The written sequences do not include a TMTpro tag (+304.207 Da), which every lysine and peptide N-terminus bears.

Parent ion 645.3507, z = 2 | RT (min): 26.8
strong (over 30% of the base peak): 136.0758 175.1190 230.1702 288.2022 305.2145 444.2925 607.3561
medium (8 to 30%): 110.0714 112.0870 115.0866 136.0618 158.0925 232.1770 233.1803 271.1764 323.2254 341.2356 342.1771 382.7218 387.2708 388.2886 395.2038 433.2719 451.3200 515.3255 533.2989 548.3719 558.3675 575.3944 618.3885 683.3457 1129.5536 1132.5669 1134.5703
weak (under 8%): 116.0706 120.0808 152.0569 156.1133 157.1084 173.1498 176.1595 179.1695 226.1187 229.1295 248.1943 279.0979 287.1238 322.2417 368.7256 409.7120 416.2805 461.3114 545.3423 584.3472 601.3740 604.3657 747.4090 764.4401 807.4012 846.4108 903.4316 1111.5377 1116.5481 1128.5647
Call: RAC[Trioxidation]YGVLR
How sure: 90%
PTMs: trioxidation on C3
Calculated monoisotopic mass: 1288.6882 Da
Bond coverage: 6 of 7
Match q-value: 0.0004
Neutral mass: 1288.687 Da
Stretches of unproven order: A2-C3
Matched peaks:
| m/z | ion |
|---|---|
| 112.0870 | imm(R-NH3) |
| 136.0758 | imm(Y) |
| 157.1084 | y1-H2O |
| 158.0925 | y1-NH3 |
| 175.1190 | y1 |
| 271.1764 | y2-NH3 |
| 288.2022 | y2 |
| 305.2145 | tag ion |
| 387.2708 | y3 |
| 444.2925 | y4 |
| 461.3114 | b1 |
| 515.3255 | b2-NH3 |
| 607.3561 | y5 |
| 683.3457 | b3 |
| 846.4108 | b4 |
| 903.4316 | b5 |

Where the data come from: Organism of origin: Homo sapiens. The sample: strain: LNCaP; material: nuclear lysate. Digestion protease: trypsin. Mass spectrometer: Orbitrap Exploris 480. Fragmentation method: HCD.